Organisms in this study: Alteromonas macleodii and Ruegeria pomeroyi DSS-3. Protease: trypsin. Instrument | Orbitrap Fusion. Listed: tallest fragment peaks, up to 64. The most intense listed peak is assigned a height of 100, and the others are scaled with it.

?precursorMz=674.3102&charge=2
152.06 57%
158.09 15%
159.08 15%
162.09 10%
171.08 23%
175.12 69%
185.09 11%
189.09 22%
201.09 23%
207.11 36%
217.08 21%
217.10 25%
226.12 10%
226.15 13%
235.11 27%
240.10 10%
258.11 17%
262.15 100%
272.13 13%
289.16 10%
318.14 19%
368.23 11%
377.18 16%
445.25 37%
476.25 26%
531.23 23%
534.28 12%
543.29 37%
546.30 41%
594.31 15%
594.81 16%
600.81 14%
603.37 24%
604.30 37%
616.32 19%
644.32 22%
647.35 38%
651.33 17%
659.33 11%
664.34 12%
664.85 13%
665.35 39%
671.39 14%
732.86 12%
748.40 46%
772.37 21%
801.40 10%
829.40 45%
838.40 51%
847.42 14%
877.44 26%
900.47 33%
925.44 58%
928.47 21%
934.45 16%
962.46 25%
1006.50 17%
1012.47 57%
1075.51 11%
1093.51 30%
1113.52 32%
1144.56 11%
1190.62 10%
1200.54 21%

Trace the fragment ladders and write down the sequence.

The precursor's neutral mass is 1346.606 Da, given m/z 674.3102 and charge 2+.

y series | from C-terminus | start H2O + H+ (19.018):
y1 175.12: +156.10 = R
y2 262.15: +87.03 = S
y3 377.18: +115.03 = D
y4 476.25: +99.07 = V
y5 604.30: +128.05 = Q
y7 838.40: +234.10 = a gap that may be A + Y, or F + S, or H + P (this step gives no order)
y8 925.44: +87.04 = S
y9 1012.47: +87.03 = S
y10 1113.52: +101.05 = T
y11 1200.54: +87.02 = S
Delta (MH+ - last y): 147.07 = F

Partial sequence: FSTSS(234.10 Da)QVDSR.

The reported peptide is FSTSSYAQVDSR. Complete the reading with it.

- YA: calculated 234.100, observed 234.10
Total: 1346.610 Da calculated, 1346.606 Da from the precursor.

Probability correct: 0.99
Annotated peaks:
158.09: y1-NH3
175.12: y1
207.11: a2
217.10: b2-H2O
235.11: b2
262.15: y2
318.14: b3-H2O
377.18: y3
476.25: y4
604.30: y5
838.40: y7
925.44: y8
1012.47: y9
1113.52: y10
1200.54: y11